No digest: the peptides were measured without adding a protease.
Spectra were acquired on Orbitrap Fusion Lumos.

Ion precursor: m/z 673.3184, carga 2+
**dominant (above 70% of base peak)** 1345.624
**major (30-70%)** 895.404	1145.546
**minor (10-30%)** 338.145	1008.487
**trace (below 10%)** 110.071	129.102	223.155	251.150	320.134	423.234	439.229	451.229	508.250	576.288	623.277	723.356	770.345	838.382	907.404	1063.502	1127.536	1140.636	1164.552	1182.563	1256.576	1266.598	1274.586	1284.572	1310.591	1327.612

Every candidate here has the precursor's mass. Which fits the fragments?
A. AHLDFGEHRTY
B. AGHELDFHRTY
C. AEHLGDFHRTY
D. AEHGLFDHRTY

Selected: C, AEHLGDFHRTY.

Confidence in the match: confident, 99%
Annotation:
m/z 110.07: imm(H)
m/z 223.16: int HL-CO
m/z 251.15: int HL
m/z 320.13: b3-H2O
m/z 338.15: b3
m/z 423.23: a4
m/z 439.23: y3
m/z 451.23: b4
m/z 508.25: b5
m/z 576.29: y4
m/z 623.28: b6
m/z 723.36: y5
m/z 770.35: b7
m/z 838.38: y6
m/z 895.40: y7
m/z 907.40: b8
m/z 1008.49: y8
m/z 1063.50: b9
m/z 1127.54: y9-H2O
m/z 1145.55: y9
m/z 1164.55: b10
m/z 1256.58: y10-H2O
m/z 1274.59: y10
m/z 1345.62: prec